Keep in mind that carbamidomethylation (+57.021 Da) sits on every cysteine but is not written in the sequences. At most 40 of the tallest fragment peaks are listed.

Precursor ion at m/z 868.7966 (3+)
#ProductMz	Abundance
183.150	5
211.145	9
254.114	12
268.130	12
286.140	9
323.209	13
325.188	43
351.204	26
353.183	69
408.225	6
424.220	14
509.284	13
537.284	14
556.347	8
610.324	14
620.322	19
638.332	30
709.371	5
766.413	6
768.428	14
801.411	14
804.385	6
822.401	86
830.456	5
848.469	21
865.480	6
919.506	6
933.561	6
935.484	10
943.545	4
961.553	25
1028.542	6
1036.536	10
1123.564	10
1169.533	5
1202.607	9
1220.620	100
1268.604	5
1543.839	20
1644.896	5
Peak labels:
ion	m/z
internal PL-CO	183.15
internal PL	211.15
b3	254.11
internal PST-H2O	268.13
internal PST	286.14
a4	325.19
y3	351.20
b4	353.18
y4	408.23
b5	424.22
internal PGPVW	537.28
y6	610.32
internal PGPVWT	638.33
y8-H2O	804.39
y8	822.40
y9	935.48
y10	1036.54
y11	1123.56
y12-H2O	1202.61
y12	1220.62
y15	1543.84
y16	1644.90
Candidates, best first:
- VN(-nh3)GVAPGPVWTPLIPSTLPDTTGFGK (medium, 70%)
Measured neutral mass: 2603.368 Da

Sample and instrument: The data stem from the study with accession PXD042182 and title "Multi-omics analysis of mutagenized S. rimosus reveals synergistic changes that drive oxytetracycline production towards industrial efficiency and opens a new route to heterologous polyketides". Material from Streptomyces rimosus subsp. rimosus was analysed. Conditions of this sample: material: cells. The protease used was trypsin. Run on Q Exactive HF. The peak lists were processed by MaxQuant, which moves fragments of known charge to their 1+ m/z.